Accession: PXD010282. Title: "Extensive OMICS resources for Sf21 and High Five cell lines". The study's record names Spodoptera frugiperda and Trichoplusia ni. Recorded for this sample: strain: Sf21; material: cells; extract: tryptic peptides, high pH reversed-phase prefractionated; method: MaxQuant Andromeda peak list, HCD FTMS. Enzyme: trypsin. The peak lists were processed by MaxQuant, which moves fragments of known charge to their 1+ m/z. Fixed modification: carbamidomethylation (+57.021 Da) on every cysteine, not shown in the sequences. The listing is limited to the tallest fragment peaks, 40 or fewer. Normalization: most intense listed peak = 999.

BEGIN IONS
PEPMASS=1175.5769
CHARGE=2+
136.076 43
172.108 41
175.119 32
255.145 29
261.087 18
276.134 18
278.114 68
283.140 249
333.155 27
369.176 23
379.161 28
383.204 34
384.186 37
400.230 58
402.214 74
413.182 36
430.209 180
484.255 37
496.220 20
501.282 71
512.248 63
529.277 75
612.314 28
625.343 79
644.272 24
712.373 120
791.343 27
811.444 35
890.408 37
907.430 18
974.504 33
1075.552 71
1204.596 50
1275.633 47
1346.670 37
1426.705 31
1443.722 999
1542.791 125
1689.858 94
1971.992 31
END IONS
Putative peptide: YNTPGQFVPAAETYVSPQPQR
Assignment confidence: 0.99
Competing matches: none
Modifications: none; Intensity explained: 87%; Backbone bonds with an ion: 15 of 20; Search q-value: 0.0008; From protein: Uncharacterized protein LOC118268895 isoform X1 (LOC118268895, A0A9R0E7H7); Species: Spodoptera frugiperda; Measured neutral mass: 2349.139 Da; Residues the ladder does not order: Y1-N2, P4-Q6, P17-Q18, P19-Q20
Peak labels:
1443.722  y13
283.140  int. PGQ
430.209  int. PGQF
1542.791  y14
712.373  y6
1689.858  y15
625.343  y5
529.277  int. PGQFV
1075.552  y9
278.114  b2
400.230  y3
1204.596  y10
1275.633  y11
136.076  Y immonium
384.186  int. TPGQ
890.408  b8-NH3
1346.670  y12
811.444  y7
383.204  y3-NH3
974.504  y8
175.119  y1
1971.992  y18
1426.705  y13-NH3
379.161  b3
333.155  int. GQF
791.343  b7-NH3
644.272  b6-NH3
369.176  int. PAAE
276.134  int. QF
907.430  b8
261.087  b2-NH3